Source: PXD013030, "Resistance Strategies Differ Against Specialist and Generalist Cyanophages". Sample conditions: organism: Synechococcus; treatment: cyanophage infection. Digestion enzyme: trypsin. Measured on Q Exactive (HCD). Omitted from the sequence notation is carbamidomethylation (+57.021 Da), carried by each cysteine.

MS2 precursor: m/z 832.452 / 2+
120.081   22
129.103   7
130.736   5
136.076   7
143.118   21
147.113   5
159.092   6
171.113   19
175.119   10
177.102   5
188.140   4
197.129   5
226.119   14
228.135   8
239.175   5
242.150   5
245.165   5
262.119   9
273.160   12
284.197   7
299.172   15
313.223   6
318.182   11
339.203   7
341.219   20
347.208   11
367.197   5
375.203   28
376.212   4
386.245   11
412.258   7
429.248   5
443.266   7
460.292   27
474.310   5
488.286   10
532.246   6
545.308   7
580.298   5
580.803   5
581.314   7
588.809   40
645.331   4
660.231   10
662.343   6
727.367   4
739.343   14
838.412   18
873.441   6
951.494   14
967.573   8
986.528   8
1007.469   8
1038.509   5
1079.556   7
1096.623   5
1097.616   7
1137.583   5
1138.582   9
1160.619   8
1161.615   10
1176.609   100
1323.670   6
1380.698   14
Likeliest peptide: GILGFPQIVFM[+31.9898]GGPAK
Match probability: 0.90
Modifications: dioxidation on M11
Formula: C78H122N18O20S
Monoisotopic mass: 1662.8803 Da
Matched intensity: 59%
Bonds covered: 10 of 15
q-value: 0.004
Neutral mass: 1662.889 Da
Fragment ions: 120.081 [immonium F], 129.103 [y1-H2O], 143.118 [a2], 147.113 [y1], 171.113 [b2], 226.119 [internal PQ], 242.150 [internal QI], 284.197 [b3], 313.223 [a4], 318.182 [internal LGF], 339.203 [internal PQI], 341.219 [b4], 429.248 [y5], 460.292 [a5], 488.286 [b5], 580.298 [y11-NH3(2+)], 580.803 [y11-NH3(2+) iso1], 588.809 [y11(2+)], 662.343 [y12(2+)], 739.343 [y7], 838.412 [y8], 951.494 [y9], 1079.556 [y10], 1176.609 [y11], 1323.670 [y12], 1380.698 [y13]